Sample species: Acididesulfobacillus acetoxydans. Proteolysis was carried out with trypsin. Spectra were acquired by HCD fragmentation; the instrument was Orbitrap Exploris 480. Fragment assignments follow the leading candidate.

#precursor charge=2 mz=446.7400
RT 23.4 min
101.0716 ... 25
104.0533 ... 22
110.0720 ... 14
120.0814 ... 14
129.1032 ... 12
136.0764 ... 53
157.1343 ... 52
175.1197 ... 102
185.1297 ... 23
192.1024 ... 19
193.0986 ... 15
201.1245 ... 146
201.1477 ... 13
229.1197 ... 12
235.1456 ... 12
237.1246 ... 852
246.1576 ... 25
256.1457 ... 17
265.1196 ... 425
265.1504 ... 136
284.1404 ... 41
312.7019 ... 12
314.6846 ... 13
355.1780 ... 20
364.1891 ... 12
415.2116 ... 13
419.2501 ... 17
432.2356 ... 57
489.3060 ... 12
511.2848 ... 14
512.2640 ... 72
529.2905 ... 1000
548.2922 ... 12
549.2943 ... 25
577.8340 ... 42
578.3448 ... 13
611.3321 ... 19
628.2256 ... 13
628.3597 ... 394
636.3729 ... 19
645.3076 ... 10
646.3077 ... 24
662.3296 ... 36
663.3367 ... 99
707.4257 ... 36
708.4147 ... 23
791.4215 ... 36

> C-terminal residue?
The residue is arginine (R).

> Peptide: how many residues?
The peptide has 7 residues.

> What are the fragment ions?
136.0764	Y immonium
175.1197	y1
237.1246	a2
246.1576	y2
256.1457	int. PW-CO
265.1196	b2
265.1504	y4^2
284.1404	int. PW
314.6846	y5^2
355.1780	int. PWA
364.1891	b3
415.2116	y3-NH3
432.2356	y3
512.2640	y4-NH3
529.2905	y4
611.3321	y5-NH3
628.3597	y5
791.4215	y6

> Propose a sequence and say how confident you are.
- TYVPWAR 99%

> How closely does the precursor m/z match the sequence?
Theory gives m/z 446.7374; the error is then +5.8 ppm.

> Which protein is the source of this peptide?
LarA-like N-terminal domain-containing protein (DEACI_0069, A0A8S0XB46), residues 284 to 290.